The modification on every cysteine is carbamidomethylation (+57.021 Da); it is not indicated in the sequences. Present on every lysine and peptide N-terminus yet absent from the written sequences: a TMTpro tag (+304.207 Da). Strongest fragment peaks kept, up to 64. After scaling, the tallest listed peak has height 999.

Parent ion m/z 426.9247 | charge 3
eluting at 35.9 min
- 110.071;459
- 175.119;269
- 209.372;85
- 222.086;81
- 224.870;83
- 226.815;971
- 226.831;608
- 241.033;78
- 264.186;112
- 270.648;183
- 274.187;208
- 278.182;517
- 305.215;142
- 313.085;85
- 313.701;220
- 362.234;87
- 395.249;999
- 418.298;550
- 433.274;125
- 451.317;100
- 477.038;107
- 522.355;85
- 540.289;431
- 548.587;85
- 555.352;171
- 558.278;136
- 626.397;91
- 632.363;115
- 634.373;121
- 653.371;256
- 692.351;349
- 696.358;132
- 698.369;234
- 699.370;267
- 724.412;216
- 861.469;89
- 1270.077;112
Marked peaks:
m/z 175.119: y1 +R
m/z 274.187: y2 +V
m/z 540.289: y4 +HE
m/z 270.648: y4++
m/z 653.371: y5 +I
m/z 724.412: y6 +A
m/z 861.469: y7 +H
m/z 418.298: b1 +I
m/z 555.352: b2 +H
m/z 278.182: b2++
m/z 626.397: b3 +A
m/z 313.701: b3++
m/z 110.071: imm(H)
m/z 305.215: tag ion
Sequence: IHAIHEVR
Conf.: secure
Elemental formula: C51[13C]7H96N16[15N]2O14
Calculated monoisotopic mass: 1277.7529 Da
Bond coverage: 6 of 7
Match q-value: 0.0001
Source protein: Elongation factor G 2 (fusA2, Q6MP77)
Precursor neutral mass: 1277.752 Da
Residues whose order the peaks leave open: H5-E6

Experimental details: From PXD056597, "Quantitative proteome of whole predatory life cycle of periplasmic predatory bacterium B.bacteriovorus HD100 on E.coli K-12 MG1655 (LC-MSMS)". The biological source of the sample is Bdellovibrio bacteriovorus HD100. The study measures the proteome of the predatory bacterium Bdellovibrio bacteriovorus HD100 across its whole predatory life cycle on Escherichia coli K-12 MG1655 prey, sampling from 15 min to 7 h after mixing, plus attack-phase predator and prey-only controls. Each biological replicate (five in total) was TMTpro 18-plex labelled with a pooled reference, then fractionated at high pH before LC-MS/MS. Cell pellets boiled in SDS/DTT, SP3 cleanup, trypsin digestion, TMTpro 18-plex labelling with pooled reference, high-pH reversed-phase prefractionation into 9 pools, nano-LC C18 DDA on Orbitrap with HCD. Recorded for this sample: strain: HD100 and K-12 MG1655; material: cell pellet; genotype: wild type; medium: Ca/HEPES buffer. The digestion used trypsin. Analysis was carried out on Orbitrap Fusion Lumos.